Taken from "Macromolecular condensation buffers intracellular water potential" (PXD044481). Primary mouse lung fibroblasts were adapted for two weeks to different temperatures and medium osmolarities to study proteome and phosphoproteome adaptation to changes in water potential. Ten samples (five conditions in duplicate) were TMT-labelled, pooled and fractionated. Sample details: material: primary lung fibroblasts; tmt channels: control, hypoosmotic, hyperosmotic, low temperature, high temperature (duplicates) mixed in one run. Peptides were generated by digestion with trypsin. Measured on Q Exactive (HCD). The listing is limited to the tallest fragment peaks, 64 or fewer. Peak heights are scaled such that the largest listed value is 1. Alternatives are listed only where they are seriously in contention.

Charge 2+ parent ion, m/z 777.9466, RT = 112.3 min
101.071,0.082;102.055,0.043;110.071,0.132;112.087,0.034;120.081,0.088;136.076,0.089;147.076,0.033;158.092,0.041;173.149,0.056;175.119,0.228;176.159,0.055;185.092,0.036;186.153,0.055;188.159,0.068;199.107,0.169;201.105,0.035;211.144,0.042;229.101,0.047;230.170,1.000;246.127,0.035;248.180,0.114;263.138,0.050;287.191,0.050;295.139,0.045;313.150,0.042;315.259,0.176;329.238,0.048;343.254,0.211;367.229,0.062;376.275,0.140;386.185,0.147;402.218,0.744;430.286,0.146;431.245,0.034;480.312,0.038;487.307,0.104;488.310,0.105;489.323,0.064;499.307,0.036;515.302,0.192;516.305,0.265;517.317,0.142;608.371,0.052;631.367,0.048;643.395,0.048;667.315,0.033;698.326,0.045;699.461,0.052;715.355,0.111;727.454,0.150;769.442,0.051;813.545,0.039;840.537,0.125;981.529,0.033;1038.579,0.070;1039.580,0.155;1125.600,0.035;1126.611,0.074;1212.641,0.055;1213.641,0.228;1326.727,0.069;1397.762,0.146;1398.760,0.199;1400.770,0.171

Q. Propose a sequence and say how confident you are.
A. [TMT6plex]-LSSPLLPSQPMR, probability 99%

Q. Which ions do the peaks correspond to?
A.
m/z 175.12: y1 +R
m/z 715.36: y6
m/z 1038.58: y9 +PLL
m/z 1125.60: y10 +S
m/z 1212.64: y11 +S
m/z 343.25: b1 +[TMT6plex]-L
m/z 430.29: b2 +S
m/z 517.32: b3 +S
m/z 727.45: b5 +PL
m/z 840.54: b6 +L
m/z 158.09: y1-17
m/z 386.19: y3-17
m/z 698.33: y6-17
m/z 499.31: b3-18
m/z 315.26: a1
m/z 489.32: a3
m/z 699.46: a5
m/z 295.14: internal PSQ-18
m/z 313.15: internal PSQ
m/z 101.07: immonium Q
m/z 112.09: immonium R-17
m/z 230.17: intact tag

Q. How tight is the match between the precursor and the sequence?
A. Calculated m/z: 777.9474; error: -1.0 ppm.

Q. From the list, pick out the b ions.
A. b1, b2, b3, b5 and b6.